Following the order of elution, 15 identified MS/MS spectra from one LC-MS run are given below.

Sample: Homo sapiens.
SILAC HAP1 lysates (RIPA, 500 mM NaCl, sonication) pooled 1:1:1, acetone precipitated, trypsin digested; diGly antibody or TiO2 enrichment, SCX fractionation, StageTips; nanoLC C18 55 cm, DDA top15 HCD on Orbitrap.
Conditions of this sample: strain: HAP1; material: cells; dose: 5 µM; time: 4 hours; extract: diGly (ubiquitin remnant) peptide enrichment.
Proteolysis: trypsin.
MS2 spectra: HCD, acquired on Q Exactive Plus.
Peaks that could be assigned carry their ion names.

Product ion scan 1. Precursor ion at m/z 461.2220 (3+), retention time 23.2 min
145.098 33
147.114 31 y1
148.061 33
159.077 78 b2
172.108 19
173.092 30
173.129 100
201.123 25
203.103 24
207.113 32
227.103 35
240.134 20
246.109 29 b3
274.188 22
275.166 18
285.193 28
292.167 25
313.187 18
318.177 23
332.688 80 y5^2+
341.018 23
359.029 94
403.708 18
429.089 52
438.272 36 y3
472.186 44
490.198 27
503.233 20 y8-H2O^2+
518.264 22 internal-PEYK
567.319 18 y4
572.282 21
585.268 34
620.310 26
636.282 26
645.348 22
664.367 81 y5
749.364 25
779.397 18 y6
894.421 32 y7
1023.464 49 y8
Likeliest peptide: TGSIEDDPEYKK
Confidence in the match: confident, 99%
Runners-up: n/a
Protein: Regulator of nonsense transcripts 3A (UPF3A, Q9H1J1)

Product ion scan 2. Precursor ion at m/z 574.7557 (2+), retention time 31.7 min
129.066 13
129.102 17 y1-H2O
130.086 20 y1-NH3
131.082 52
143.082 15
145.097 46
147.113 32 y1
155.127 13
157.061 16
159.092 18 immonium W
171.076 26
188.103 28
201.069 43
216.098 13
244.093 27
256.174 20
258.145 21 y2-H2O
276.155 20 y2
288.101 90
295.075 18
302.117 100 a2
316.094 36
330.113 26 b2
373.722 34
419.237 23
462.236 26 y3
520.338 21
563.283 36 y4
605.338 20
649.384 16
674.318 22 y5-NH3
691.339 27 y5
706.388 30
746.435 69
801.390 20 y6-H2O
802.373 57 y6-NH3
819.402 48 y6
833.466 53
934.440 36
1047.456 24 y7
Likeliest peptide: TC[+125.0477]QQTWEK
Confidence in the match: probable, 90%
Runners-up: n/a
Protein: V-type proton ATPase subunit C 1 (ATP6V1C1, P21283)

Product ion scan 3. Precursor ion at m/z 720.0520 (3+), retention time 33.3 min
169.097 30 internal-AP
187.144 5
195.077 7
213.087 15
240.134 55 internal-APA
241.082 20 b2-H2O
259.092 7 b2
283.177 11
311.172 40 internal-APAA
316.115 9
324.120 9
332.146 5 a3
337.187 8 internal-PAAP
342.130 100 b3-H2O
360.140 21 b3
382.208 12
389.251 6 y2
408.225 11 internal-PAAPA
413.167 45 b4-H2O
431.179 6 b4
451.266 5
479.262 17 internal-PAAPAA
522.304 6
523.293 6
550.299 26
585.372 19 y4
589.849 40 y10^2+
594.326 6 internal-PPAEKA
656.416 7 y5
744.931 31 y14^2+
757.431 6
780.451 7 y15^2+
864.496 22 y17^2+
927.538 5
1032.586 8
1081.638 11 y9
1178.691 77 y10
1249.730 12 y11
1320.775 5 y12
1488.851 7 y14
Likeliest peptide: (+42.01)-SETAPAAPAAAPPAEKAPVK(+114.04)K
Confidence in the match: confident, 99%
Runners-up: n/a
Protein: Histone H1.2 (H1-2, P16403)

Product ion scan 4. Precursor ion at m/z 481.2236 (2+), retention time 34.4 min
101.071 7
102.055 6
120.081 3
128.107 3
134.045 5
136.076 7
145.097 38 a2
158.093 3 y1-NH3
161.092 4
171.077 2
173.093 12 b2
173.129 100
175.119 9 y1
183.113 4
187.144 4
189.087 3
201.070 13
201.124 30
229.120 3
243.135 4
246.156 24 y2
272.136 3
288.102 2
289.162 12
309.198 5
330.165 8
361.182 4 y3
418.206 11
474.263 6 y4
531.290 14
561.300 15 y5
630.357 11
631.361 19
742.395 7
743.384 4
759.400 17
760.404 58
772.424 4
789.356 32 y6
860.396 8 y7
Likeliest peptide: TAC[+125.0477]SLDAR
Confidence in the match: probable, 90%
Runners-up: n/a
Protein: NELL2-interacting cell ontogeny regulator 1 (NICOL1, Q5BLP8)
Probable second peptide in the scan: SIEVIENR (2+), giving 201.12 -> b2, 289.16 -> y2, 330.17 -> b3, 418.21 -> y3, 531.29 -> y4, 630.36 -> y5, 759.40 -> y6

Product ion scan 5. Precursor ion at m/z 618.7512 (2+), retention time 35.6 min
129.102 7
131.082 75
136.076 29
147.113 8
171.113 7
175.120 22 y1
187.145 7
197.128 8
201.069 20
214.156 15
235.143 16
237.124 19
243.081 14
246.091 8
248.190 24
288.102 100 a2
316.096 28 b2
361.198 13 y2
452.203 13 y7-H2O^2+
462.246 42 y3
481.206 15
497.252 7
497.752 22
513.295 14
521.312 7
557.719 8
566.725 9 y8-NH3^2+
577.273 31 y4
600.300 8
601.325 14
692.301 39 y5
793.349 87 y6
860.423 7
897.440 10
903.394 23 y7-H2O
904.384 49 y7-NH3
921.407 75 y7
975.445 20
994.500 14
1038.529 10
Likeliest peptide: SC[+125.0477]QTDDTWR
Confidence in the match: probable, 90%
Runners-up: n/a
Protein: Zinc finger MYM-type protein 2 (ZMYM2, Q9UBW7)

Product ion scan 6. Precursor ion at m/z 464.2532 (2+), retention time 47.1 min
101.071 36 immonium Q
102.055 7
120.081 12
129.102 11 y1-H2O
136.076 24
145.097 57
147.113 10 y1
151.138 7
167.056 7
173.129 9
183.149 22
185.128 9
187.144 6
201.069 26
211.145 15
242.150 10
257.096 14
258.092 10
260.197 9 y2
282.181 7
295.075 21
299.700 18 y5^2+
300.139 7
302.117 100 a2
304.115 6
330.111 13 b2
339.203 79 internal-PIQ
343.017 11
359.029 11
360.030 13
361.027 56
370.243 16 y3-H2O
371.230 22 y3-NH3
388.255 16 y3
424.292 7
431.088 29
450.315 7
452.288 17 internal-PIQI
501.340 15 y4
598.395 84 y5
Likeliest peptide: TC[+125.0477]PIQIK
Confidence in the match: probable, 90%
Runners-up: n/a

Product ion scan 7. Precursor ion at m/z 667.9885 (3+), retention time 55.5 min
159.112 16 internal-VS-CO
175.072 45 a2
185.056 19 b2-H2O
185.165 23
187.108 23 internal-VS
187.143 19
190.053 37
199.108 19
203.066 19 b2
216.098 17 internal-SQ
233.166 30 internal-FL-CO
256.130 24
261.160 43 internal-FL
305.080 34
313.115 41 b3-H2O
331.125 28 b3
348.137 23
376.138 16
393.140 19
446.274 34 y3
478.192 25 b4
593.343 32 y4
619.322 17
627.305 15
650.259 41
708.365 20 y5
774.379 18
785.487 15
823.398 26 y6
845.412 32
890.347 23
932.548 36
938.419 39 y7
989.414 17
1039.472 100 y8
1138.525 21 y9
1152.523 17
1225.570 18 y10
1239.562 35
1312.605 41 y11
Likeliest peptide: DSQFLVSSVTDDDFGK(+114.04)K
Confidence in the match: confident, 98%
Runners-up: n/a
Protein: NF-X1-type zinc finger protein NFXL1 (NFXL1, Q6ZNB6)

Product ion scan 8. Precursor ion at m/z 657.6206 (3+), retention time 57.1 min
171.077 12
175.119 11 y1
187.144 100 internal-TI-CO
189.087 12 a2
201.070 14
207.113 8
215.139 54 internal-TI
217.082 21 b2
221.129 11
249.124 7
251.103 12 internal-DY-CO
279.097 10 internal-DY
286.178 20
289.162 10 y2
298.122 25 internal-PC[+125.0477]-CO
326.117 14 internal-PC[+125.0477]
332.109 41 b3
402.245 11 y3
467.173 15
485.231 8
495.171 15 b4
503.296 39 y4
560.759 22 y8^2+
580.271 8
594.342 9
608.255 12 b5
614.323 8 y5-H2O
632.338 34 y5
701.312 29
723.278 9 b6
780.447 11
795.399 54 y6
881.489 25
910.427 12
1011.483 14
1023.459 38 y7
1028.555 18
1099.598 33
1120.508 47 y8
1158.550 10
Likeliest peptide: TDDYLDQPC[+125.0477]YETINR
Confidence in the match: probable, 90%
Runners-up: n/a
Protein: Rab GDP dissociation inhibitor beta (GDI2, P50395)

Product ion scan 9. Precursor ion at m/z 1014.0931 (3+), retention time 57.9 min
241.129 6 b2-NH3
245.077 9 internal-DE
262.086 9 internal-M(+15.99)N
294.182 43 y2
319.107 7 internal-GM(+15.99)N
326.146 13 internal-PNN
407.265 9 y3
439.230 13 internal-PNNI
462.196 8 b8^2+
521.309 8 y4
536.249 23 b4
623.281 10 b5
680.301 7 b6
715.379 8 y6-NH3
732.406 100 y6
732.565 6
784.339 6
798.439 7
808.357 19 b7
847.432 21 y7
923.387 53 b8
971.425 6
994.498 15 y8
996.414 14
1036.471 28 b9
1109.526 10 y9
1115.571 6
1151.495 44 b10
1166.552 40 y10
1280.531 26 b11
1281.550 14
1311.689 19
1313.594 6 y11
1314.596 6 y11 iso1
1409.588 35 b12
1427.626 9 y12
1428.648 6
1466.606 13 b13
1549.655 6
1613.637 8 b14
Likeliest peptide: TRYDSGQDLDEEGM(+15.99)NM(+15.99)GDFDPNNIFK
Confidence in the match: confident, 99%
Runners-up: n/a
Protein: DnaJ homolog subfamily C member 7 (DNAJC7, Q99615)

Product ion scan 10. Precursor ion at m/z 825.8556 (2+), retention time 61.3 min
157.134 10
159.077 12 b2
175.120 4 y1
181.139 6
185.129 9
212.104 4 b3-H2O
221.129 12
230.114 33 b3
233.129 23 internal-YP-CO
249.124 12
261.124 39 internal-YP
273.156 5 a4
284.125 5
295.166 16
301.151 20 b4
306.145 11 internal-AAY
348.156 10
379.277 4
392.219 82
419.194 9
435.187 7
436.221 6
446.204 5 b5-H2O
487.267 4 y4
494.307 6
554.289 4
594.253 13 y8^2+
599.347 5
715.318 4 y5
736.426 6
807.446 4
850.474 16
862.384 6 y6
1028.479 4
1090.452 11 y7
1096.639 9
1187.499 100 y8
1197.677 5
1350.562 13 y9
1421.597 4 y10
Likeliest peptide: TGAAYPC[+125.0477]FC[+125.0477]SPQR
Confidence in the match: probable, 90%
Runners-up: n/a
Protein: Nondiscriminating glutamyl-tRNA synthetase EARS2, mitochondrial (EARS2, Q5JPH6)

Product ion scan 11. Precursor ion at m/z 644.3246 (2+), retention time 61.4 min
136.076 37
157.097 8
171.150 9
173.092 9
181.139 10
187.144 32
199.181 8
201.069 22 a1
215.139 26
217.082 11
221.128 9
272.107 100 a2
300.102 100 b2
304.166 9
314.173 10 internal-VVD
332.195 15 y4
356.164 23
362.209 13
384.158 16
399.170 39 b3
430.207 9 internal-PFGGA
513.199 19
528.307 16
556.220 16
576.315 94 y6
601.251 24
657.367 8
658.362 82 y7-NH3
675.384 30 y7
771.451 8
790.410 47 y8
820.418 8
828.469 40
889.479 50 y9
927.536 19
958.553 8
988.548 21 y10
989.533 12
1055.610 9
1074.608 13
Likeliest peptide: C[+125.0477]AVVDVPFGGAK
Confidence in the match: probable, 90%
Runners-up: n/a

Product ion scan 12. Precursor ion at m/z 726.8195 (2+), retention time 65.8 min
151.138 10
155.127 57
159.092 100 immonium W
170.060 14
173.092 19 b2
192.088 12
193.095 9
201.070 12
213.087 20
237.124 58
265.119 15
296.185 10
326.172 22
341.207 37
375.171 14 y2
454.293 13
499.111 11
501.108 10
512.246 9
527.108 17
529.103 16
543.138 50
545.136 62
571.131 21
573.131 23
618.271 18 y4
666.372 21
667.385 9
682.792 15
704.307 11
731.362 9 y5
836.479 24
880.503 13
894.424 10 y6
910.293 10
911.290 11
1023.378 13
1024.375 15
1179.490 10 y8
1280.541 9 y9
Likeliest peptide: TATGC[+125.0477]YIGWC[+125.0477]K
Confidence in the match: probable, 90%
Runners-up: n/a
Protein: MICOS complex subunit MIC27 (APOOL, Q6UXV4)

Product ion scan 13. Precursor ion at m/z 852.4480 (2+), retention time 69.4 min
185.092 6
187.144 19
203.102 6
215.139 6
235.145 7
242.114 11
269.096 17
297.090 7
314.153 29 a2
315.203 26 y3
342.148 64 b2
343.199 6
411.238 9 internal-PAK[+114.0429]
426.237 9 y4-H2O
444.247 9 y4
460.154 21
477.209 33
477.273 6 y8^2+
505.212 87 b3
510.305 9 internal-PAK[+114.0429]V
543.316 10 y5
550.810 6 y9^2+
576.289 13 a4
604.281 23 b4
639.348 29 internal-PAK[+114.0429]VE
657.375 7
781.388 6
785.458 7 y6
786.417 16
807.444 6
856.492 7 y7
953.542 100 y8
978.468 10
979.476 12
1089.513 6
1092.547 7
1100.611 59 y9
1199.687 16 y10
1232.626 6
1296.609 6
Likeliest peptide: C[+125.0477]LYVFPAK[+114.0429]VEPAK
Confidence in the match: probable, 90%
Runners-up: n/a
Protein: (E3-independent) E2 ubiquitin-conjugating enzyme (UBE2O, Q9C0C9)

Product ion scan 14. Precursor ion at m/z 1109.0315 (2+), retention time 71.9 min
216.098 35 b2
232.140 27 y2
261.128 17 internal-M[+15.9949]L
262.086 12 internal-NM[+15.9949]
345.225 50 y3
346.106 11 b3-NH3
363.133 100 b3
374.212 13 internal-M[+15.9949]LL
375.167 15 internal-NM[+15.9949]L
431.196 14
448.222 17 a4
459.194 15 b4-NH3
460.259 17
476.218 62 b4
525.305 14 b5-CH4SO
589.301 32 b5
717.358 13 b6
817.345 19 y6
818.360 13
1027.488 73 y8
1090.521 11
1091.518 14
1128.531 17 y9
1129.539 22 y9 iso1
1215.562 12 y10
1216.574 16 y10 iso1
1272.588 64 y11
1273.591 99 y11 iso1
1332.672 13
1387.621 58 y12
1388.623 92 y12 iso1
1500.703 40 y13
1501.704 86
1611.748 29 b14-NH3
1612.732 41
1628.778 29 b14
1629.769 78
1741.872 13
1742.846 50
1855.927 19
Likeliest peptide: TNM[+15.9949]LLQLDGSTPIC[+125.0477]EDIGR
Confidence in the match: probable, 90%
Runners-up: n/a
Protein: Mitochondrial-processing peptidase subunit beta (PMPCB, O75439)

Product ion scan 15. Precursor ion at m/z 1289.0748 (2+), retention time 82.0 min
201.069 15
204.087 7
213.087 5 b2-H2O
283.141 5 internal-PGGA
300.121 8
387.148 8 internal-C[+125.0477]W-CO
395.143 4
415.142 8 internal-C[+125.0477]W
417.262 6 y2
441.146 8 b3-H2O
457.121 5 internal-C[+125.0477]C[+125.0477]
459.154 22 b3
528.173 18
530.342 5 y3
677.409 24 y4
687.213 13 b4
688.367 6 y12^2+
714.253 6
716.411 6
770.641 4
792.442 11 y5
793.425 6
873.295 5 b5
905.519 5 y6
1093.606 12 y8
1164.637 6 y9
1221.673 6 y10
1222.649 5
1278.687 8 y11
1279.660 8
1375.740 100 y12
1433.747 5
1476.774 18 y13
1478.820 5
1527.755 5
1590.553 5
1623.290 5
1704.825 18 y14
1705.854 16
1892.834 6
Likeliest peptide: [+42.0106]-STC[+125.0477]C[+125.0477]WC[+125.0477]TPGGASTIDFLK[+114.0429]R
Confidence in the match: probable, 90%
Runners-up: n/a
Protein: Probable helicase senataxin (SETX, Q7Z333)